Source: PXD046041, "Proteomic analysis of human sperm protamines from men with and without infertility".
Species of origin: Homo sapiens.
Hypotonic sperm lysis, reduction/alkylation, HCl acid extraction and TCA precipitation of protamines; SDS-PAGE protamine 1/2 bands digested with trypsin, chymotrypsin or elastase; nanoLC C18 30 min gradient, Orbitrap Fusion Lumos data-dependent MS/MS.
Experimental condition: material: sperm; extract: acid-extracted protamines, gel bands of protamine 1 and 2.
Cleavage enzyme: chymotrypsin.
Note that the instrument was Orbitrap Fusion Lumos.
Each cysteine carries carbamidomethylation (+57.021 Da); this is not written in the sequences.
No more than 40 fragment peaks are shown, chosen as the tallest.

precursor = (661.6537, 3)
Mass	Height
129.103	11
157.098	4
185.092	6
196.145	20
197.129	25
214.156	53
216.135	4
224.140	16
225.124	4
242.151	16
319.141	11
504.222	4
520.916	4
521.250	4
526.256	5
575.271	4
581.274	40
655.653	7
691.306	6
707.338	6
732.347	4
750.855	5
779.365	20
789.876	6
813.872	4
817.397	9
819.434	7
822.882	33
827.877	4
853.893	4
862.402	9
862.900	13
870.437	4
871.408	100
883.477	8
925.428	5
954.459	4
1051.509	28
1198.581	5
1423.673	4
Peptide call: QLPSGSSQFPHGQKGQHY
Assignment confidence: 99%
Share of listed intensity explained: 77%
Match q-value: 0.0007
Source protein: Semenogelin-2 (SEMG2, Q02383)
Position in protein: 31-48
Protein's organism: Homo sapiens
Precursor neutral mass: 1981.939 Da
Cleavage: one end was not made by the enzyme
Order not fixed by the main ion series: Q1-L2, S7-Q8, G12-K14, G15-Q16, H17-Y18
Labelled peaks: y16++ 871.408; a2 214.156; y16+++ 581.274; y15++ 822.882; y9 1051.509; y14++ 779.365; b2-H2O 224.140; b2 242.151; y16-NH3++ 862.900; y2 319.141; y16-H2O++ 862.402; y7 817.397; precursor-H2O+++ 655.653; internal PS 185.092; y12++ 707.338; y10 1198.581; y9++ 526.256; y13++ 750.855; b11-NH3++ 575.271; internal PS-CO 157.098; y15-H2O++ 813.872; y8 954.459; y4 504.222; b2-NH3 225.124